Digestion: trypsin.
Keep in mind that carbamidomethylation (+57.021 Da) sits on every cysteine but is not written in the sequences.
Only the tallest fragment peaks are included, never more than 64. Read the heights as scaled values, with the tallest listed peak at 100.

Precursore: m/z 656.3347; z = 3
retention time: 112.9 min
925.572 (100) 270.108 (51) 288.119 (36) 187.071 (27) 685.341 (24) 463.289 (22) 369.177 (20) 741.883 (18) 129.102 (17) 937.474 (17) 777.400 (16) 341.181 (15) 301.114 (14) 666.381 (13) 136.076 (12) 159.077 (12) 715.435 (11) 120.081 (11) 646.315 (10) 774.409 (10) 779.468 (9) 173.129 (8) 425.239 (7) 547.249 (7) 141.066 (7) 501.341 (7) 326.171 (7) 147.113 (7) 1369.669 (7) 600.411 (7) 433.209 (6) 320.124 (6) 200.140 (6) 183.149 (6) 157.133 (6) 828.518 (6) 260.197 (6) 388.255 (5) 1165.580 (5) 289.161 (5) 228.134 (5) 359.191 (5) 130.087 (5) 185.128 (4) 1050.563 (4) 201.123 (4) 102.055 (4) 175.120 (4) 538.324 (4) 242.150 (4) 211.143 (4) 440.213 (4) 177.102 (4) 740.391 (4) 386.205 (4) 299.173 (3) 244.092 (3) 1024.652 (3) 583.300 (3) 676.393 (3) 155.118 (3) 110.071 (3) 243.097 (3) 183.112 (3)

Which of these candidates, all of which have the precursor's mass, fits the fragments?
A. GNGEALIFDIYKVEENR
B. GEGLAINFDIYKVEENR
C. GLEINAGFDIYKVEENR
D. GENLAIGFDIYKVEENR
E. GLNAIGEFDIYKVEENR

GENLAIGFDIYKVEENR, candidate D.

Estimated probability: 99%
Assigned peaks: Imm-E 102.06; Imm-F 120.08; Imm-Y 136.08; a2 159.08; y1 175.12; b2 187.07; internal AIG 242.15; y2 289.16; internal NLA 299.17; b3 301.11; internal GFD 320.12; internal IGFD 433.21; y4 547.25; y9++ 583.30; y5 646.32; y11++ 685.34; y12++ 741.88; y6 774.41; y13++ 777.40; y7 937.47; y8 1050.56; y9 1165.58; y11 1369.67
Probable co-eluting peptide: GETVPLDVLQIK, 2+, precursor 656.38. Ions: y1 147.11; y2 260.20; b3 288.12; y3 388.26; y4 501.34; y5 600.41; y6 715.44; y7 828.52; y8 925.57